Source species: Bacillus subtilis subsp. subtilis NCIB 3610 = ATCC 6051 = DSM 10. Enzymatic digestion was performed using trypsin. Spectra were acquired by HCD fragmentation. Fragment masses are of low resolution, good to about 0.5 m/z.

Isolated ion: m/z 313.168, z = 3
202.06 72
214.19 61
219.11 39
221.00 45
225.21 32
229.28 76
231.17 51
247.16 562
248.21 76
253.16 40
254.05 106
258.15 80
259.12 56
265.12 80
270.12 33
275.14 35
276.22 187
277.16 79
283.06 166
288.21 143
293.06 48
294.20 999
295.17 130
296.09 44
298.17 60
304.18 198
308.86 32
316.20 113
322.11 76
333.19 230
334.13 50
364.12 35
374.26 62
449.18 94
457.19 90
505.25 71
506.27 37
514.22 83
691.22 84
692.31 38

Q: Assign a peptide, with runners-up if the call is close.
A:
* VFGEMAKR, probability 95%

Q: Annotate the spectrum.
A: 219.11 is a2 | 247.16 is b2 | 253.16 is y4 2+ | 276.22 is a3 | 283.06 is b5 2+ | 304.18 is b3 | 374.26 is y3 | 505.25 is y4 | 691.22 is y6 | 692.31 is y6 iso1